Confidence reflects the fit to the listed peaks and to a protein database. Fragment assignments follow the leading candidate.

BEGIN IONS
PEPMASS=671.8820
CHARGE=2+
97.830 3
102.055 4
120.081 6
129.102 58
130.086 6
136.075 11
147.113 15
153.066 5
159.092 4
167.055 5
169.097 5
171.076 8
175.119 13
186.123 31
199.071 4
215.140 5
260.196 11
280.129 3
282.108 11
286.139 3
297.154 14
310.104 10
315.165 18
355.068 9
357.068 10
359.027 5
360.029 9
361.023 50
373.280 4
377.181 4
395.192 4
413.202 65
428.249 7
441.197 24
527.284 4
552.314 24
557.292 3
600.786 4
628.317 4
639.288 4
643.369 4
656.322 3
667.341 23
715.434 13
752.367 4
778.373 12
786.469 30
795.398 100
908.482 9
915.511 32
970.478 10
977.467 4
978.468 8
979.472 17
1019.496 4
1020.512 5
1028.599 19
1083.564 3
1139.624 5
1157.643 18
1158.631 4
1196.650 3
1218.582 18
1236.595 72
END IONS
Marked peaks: {"147.11": "y1", "260.20": "y2", "373.28": "y3", "715.43": "y6", "786.47": "y7", "915.51": "y8", "1028.60": "y9", "1157.64": "y10", "643.37": "y11^2", "186.12": "b2", "315.17": "b3", "428.25": "b4", "557.29": "b5", "970.48": "b9", "1083.56": "b10", "1196.65": "b11", "129.10": "y1-H2O", "130.09": "y1-NH3", "1139.62": "y10-H2O", "169.10": "b2-NH3", "297.15": "b3-H2O", "667.34": "b7-H2O", "102.06": "E immonium"}
Plausible peptides:
- GKELEAGD(cam)LILK, probability 0.70
Neutral mass: 1341.749 Da

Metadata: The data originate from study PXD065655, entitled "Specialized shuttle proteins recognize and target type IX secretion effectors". Source organism: Flavobacterium johnsoniae. The sample: strain: CJ1827 (streptomycin-resistant derivative of ATCC 17061); material: cell lysate; medium: Casitone Yeast Extract (CYE); extract: anti-GFP co-immunoprecipitation after DSSO cross-linking. The proteins were cleaved with trypsin. The instrument in this experiment was Q Exactive Plus. Where isotope peaks gave a fragment's charge, it was converted to its singly charged m/z.